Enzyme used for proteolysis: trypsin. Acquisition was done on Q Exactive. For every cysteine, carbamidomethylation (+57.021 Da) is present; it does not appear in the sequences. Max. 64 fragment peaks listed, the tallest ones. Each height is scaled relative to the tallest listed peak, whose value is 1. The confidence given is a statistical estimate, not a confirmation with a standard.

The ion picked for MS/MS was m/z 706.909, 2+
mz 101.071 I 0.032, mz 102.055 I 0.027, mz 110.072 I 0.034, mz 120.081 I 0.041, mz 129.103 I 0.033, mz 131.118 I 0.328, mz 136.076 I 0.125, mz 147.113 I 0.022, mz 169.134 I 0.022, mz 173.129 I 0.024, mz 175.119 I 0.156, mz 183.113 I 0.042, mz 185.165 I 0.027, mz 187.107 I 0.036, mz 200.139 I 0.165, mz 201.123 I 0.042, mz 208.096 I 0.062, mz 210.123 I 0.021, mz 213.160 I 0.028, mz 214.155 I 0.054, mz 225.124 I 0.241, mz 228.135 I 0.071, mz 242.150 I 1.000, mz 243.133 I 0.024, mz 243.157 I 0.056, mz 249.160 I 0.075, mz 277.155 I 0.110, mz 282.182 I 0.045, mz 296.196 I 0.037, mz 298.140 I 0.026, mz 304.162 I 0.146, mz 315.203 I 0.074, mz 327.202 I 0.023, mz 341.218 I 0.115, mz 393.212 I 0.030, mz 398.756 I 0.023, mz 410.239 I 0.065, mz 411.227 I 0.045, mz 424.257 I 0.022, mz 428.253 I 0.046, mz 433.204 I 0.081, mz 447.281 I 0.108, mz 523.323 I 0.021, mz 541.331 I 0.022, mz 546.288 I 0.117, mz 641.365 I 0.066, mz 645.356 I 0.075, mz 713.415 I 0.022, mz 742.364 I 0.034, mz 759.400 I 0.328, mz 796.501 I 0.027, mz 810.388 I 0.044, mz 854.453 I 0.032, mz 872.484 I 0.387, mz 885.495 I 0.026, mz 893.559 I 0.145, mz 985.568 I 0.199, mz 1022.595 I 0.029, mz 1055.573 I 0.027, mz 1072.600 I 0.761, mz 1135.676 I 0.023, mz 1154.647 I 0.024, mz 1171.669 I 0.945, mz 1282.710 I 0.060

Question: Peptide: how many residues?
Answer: Residue count: 12.

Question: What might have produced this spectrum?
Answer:
1. IQVSLLNVLEER (99%)

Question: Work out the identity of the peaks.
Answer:
ion	m/z
imm. Q	101.07
imm. E	102.06
int. SL-CO	173.13
y1	175.12
int. SL-H2O	183.11
int. VL-CO	185.17
int. VS	187.11
int. QV-CO	200.14
int. SL	201.12
int. VL	213.16
a2	214.16
b2-NH3	225.12
int. QV	228.14
b2	242.15
int. LE	243.13
y2	304.16
int. LNV	327.20
b3	341.22
b4-H2O	410.24
b4-NH3	411.23
b4	428.25
y3	433.20
b5-H2O	523.32
b5	541.33
y4	546.29
y11-H2O^2	641.37
y5	645.36
y6	759.40
y7	872.48
y8	985.57
y9-NH3	1055.57
y9	1072.60
y10-NH3	1154.65
y10	1171.67
y11-NH3	1282.71

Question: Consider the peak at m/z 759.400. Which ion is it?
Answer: mz=759.400; ion=y6; description=the last 6 residues (NVLEER), charge 1+

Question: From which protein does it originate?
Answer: Magnesium chelatase (FRAAL6214, Q0RCI7), residues 184 to 195.